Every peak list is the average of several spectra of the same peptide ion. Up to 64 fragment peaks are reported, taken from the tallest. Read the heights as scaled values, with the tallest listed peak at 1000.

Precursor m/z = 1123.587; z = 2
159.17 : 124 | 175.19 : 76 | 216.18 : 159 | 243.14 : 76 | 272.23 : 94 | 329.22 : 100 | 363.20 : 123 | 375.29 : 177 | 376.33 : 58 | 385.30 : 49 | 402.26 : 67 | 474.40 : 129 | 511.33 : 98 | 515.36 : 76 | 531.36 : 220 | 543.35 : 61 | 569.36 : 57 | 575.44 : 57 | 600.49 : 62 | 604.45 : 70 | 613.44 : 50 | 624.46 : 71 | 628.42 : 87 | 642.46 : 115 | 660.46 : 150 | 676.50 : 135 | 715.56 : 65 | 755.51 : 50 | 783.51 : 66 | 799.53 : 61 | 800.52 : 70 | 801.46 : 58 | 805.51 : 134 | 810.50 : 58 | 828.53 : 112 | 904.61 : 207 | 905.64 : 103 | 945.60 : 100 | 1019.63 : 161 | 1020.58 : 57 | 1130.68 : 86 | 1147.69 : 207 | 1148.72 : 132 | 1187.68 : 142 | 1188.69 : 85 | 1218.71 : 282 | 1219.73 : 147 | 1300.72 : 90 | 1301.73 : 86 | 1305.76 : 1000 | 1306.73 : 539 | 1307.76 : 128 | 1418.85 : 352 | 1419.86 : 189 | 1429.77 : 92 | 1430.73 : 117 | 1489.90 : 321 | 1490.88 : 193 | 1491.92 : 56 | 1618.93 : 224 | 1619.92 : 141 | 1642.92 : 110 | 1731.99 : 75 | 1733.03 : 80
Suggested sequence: LWSQLEAISAQDVETTVLSR
How sure: 0.99
Modifications: none
Chemical formula: C98H160N26O34
Theoretical neutral mass: 2245.1590 Da
Matched intensity: 68%
Backbone bonds with an ion: 15 of 19
Peak annotations:
159.17 : 124 (immonium W) | 175.19 : 76 (y1) | 216.18 : 159 (?) | 243.14 : 76 (?) | 272.23 : 94 (a2) | 329.22 : 100 (?) | 363.20 : 123 (?) | 375.29 : 177 (y3) | 376.33 : 58 (y3 isotope) | 385.30 : 49 (?) | 402.26 : 67 (?) | 474.40 : 129 (y4) | 511.33 : 98 (?) | 515.36 : 76 (b4) | 531.36 : 220 (?) | 543.35 : 61 (?) | 569.36 : 57 (?) | 575.44 : 57 (y5) | 600.49 : 62 (a5) | 604.45 : 70 (?) | 613.44 : 50 (?) | 624.46 : 71 (?) | 628.42 : 87 (b5) | 642.46 : 115 (?) | 660.46 : 150 (?) | 676.50 : 135 (y6) | 715.56 : 65 (?) | 755.51 : 50 (?) | 783.51 : 66 (?) | 799.53 : 61 (?) | 800.52 : 70 (a7) | 801.46 : 58 (?) | 805.51 : 134 (y7) | 810.50 : 58 (b7-H2O) | 828.53 : 112 (b7) | 904.61 : 207 (y8) | 905.64 : 103 (y8 isotope) | 945.60 : 100 (?) | 1019.63 : 161 (y9) | 1020.58 : 57 (y9 isotope) | 1130.68 : 86 (y10-NH3) | 1147.69 : 207 (y10) | 1148.72 : 132 (y10 isotope) | 1187.68 : 142 (?) | 1188.69 : 85 (?) | 1218.71 : 282 (y11) | 1219.73 : 147 (y11 isotope) | 1300.72 : 90 (?) | 1301.73 : 86 (?) | 1305.76 : 1000 (y12) | 1306.73 : 539 (y12 isotope) | 1307.76 : 128 (?) | 1418.85 : 352 (y13) | 1419.86 : 189 (y13 isotope) | 1429.77 : 92 (?) | 1430.73 : 117 (?) | 1489.90 : 321 (y14) | 1490.88 : 193 (y14 isotope) | 1491.92 : 56 (?) | 1618.93 : 224 (y15) | 1619.92 : 141 (y15 isotope) | 1642.92 : 110 (?) | 1731.99 : 75 (y16) | 1733.03 : 80 (y16 isotope)

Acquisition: Biological source: Zea mays. Fragmentation was done with HCD. Fragment masses are of low resolution, good to about 0.5 m/z.